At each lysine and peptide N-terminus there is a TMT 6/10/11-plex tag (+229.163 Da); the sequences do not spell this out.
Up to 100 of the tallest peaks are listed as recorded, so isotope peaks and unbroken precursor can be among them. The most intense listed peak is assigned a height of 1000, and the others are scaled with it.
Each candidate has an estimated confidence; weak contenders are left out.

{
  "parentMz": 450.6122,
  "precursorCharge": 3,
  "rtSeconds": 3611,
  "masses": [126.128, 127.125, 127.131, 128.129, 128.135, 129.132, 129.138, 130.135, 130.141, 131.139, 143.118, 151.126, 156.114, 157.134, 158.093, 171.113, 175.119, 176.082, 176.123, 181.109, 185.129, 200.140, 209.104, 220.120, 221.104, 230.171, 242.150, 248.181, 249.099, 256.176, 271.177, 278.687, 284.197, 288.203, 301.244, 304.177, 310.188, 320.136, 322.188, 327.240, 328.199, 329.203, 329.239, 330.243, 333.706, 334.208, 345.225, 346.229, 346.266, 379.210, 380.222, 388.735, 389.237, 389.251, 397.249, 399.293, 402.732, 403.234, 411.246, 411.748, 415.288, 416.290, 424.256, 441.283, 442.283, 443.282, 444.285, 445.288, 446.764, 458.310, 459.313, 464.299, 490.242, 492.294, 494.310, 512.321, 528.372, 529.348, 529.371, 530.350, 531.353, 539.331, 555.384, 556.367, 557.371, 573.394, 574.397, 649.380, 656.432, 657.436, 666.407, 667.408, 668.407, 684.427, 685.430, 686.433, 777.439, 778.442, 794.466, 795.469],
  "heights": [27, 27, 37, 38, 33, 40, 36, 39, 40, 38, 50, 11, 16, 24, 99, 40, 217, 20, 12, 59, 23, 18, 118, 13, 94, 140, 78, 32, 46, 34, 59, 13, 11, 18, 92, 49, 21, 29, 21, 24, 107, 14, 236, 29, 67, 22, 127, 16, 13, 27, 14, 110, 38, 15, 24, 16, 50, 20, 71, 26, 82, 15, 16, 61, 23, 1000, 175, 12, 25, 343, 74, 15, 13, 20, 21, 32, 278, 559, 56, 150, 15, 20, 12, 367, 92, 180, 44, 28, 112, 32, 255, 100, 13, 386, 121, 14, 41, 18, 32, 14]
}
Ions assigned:
126.128,tag reporter
127.125,tag reporter
127.131,tag reporter
128.129,tag reporter
128.135,tag reporter
129.132,tag reporter
129.138,tag reporter
130.135,tag reporter
130.141,tag reporter
131.139,tag reporter
143.118,int LG-CO
157.134,int AL-CO
158.093,y1-NH3
171.113,int LG
175.119,y1
176.123,y1 isotope
181.109,int HA-CO
185.129,int AL
209.104,int HA
230.171,whole tag
242.150,int LQ
271.177,y2-NH3
284.197,int LGL
288.203,y2
301.244,a1
322.188,int HAL
328.199,y3-NH3
329.203,y3-NH3 isotope
329.239,b1
330.243,b1 isotope
333.706,y6 2+
334.208,y6 2+ isotope
345.225,y3
346.229,y3 isotope
379.210,int LQH
402.732,b5-NH3 2+
403.234,b5-NH3 2+ isotope
411.246,b5 2+
411.748,b5 2+ isotope
415.288,a2
416.290,a2 isotope
441.283,y4-NH3
442.283,y4-NH3 isotope
443.282,b2
444.285,b2 isotope
445.288,b2 2nd isotope
446.764,b6 2+
458.310,y4
459.313,y4 isotope
512.321,y5-NH3
528.372,a3
529.348,y5
529.371,a3 isotope
530.350,y5 isotope
531.353,y5 2nd isotope
556.367,b3
557.371,b3 isotope
649.380,y6-NH3
656.432,a4
657.436,a4 isotope
666.407,y6
667.408,y6 isotope
668.407,y6 2nd isotope
684.427,b4
685.430,b4 isotope
686.433,b4 2nd isotope
777.439,y7-NH3
778.442,y7-NH3 isotope
794.466,y7
795.469,y7 isotope
Top candidate: VNLQHALGLR
Estimated confidence: 0.99
Modified residues: only the fixed ones; Chemical formula: C57[13C]4H105N18[15N]O15; Theoretical neutral mass: 1348.8142 Da; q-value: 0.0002; Residues whose order the peaks leave open: none

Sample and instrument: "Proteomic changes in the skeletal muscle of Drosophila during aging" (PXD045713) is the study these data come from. The sample was sourced from Drosophila melanogaster. Conditions of this sample: run type: fraction series; strain: w1118; material: thorax (skeletal muscle), male; mixed conditions: age 1 week and 8 weeks; fraction: 13. The peptides result from digestion with trypsin. Fragmentation by HCD; spectra measured on Orbitrap Fusion.